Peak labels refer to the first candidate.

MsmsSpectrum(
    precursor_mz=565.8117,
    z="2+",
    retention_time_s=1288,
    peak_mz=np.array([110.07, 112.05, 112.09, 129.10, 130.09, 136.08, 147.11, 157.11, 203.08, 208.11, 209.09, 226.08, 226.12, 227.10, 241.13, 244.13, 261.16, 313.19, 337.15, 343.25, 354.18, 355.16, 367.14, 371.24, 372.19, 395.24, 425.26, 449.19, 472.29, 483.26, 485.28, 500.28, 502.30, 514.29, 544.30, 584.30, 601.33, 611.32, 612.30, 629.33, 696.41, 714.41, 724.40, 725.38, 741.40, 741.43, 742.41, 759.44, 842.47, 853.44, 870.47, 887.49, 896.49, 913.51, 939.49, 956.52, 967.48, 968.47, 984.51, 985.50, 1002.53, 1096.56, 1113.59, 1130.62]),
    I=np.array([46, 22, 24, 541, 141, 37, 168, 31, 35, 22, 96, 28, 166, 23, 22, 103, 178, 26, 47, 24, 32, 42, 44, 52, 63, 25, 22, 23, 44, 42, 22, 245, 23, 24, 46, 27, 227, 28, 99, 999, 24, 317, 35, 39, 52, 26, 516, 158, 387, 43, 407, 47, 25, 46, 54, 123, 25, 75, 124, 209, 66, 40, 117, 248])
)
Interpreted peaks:
  147.11 y1+ +K
  261.16 y2+ +N
  502.30 y4+ +LQ
  371.24 b3+ +RTI
  500.28 b4+ +E
  629.33 b5+ +E
  742.41 b6+ +L
  870.47 b7+ +Q
  984.51 b8+ +N
  129.10 y1-H2O+
  130.09 y1-NH3+
  244.13 y2-NH3+
  372.19 y3-NH3+
  241.13 b2-NH3+
  483.26 b4-NH3+
  611.32 b5-H2O+
  612.30 b5-NH3+
  724.40 b6-H2O+
  725.38 b6-NH3+
  853.44 b7-NH3+
  967.48 b8-NH3+
  343.25 a3+
  472.29 a4+
  601.33 a5+
  714.41 a6+
  842.47 a7+
  956.52 a8+
  1130.62 precursor+
  112.09 imm R-NH3
Potential peptides:
1. RTIEELQNK	99%
Mass error: -0.3 ppm
Share of listed intensity explained: 74%
Bond coverage: 6 of 8
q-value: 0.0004
Protein match: Keratin, type I cytoskeletal 17 (KRT17, Q04695)
Taxon: Homo sapiens

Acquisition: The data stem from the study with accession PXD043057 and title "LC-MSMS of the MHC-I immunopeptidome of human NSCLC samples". Organism: Homo sapiens. Undigested sample; no protease applied. MS used: orbitrap.